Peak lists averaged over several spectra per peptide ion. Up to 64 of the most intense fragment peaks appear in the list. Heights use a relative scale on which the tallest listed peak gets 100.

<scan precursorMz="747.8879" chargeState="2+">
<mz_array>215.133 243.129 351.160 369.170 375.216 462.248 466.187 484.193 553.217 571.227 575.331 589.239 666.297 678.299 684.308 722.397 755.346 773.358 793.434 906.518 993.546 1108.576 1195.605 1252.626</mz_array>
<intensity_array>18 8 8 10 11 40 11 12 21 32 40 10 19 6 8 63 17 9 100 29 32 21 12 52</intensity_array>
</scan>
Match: EIGSDSLAFLSLDK
Posterior probability: 99%
PTMs: none
Molecular formula: C66H107N15O24
Fragment ions: {"215.133": "a(2)", "243.129": "b(2)", "369.170": "b(4)-H2O", "375.216": "y(3)", "462.248": "y(4)", "484.193": "b(5)-H2O", "571.227": "b(6)-H2O", "575.331": "y(5)", "589.239": "b(6)", "684.308": "b(7)-H2O", "722.397": "y(6)", "755.346": "b(8)-H2O", "773.358": "b(8)", "793.434": "y(7)", "906.518": "y(8)", "993.546": "y(9)", "1108.576": "y(10)", "1195.605": "y(11)", "1252.626": "y(12)"}

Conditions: The sample derives from Zea mays. Ions fragmented via CID.